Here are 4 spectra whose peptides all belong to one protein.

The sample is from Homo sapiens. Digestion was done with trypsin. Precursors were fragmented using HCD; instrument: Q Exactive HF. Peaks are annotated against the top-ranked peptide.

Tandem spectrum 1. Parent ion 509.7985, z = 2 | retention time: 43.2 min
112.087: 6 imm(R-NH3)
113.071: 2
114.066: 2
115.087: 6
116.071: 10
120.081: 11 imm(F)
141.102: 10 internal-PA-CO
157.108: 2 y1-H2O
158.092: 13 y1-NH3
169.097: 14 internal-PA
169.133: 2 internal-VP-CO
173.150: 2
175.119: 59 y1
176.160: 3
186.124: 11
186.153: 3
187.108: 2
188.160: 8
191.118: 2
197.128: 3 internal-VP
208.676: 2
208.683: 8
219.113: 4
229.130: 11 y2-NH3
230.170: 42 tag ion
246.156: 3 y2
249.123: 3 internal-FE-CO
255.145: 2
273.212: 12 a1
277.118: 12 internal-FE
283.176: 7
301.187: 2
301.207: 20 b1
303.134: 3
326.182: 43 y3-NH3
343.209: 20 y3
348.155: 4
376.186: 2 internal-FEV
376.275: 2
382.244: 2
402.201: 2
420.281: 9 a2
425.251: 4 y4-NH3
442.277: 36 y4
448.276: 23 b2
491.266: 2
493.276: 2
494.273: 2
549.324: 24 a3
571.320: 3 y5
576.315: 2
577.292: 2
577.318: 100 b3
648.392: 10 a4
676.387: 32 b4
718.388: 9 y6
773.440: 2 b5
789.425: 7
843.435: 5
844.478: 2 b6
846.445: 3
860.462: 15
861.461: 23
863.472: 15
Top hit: [TMT6plex]-AFEVPAR [0.99]

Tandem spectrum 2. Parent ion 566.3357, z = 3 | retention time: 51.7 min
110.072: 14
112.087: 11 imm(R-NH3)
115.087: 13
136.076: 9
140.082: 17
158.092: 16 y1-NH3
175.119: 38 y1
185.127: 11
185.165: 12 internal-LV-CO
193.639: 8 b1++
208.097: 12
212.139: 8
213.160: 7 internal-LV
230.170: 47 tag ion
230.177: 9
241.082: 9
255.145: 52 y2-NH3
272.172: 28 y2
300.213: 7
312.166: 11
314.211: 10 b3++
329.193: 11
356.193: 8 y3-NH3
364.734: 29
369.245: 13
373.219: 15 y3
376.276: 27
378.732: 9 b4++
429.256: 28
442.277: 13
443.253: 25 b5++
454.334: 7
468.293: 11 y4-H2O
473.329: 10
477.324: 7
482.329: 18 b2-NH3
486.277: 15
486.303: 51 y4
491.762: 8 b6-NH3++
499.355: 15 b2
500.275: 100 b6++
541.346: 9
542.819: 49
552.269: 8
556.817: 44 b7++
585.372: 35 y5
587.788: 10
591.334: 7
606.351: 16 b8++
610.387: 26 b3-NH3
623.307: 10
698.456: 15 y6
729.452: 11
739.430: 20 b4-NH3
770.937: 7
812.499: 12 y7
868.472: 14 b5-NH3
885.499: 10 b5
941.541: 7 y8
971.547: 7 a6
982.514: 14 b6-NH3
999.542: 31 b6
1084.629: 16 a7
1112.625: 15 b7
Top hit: [TMT6plex]-RLQEENLVITPR [0.99]

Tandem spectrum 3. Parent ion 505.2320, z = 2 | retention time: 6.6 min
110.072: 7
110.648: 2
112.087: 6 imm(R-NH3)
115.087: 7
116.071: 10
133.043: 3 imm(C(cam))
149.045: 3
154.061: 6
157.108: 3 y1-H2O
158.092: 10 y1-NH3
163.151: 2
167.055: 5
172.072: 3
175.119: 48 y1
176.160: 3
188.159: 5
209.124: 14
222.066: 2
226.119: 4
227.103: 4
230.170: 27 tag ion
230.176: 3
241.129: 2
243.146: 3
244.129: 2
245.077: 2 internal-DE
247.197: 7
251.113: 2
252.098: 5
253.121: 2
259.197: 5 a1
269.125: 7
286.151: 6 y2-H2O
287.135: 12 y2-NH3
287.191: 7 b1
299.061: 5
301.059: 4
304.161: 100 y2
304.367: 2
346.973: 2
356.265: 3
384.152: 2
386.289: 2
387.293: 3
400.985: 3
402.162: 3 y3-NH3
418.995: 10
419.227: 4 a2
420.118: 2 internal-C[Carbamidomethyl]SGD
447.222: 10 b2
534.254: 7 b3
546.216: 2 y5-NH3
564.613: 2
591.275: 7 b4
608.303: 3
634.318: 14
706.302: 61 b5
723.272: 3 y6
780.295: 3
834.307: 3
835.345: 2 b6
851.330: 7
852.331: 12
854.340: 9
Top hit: [TMT6plex]-GC[Carbamidomethyl]SGDER [0.99]

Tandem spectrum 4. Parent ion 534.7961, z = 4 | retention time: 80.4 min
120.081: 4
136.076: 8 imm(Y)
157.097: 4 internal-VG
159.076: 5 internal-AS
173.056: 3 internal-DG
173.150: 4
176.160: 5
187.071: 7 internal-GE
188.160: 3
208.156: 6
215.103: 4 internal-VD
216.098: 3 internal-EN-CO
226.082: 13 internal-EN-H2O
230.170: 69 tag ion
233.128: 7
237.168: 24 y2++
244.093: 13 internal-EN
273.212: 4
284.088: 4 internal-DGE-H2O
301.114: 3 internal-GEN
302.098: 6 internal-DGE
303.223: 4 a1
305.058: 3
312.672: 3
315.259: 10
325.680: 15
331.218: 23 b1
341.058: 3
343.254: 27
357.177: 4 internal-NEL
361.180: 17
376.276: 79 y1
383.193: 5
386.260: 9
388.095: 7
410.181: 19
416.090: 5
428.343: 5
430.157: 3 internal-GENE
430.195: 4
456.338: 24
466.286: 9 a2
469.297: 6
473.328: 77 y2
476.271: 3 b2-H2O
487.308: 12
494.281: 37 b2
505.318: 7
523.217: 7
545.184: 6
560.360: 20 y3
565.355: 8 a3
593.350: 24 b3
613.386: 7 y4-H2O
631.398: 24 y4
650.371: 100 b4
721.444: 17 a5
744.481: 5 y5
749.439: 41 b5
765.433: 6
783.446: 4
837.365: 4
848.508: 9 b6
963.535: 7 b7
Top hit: [TMT6plex]-TYVGVVDGENELASPK[TMT6plex] [0.99]

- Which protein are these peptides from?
  Villin-1 (VIL1, P09327).

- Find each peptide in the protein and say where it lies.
  TYVGVVDGENELASPK (206-221), AFEVPAR (530-536), GCSGDER (561-567), RLQEENLVITPR (609-620).

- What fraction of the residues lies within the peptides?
  Residues covered: 42; residues in the protein: 827; coverage: 5%.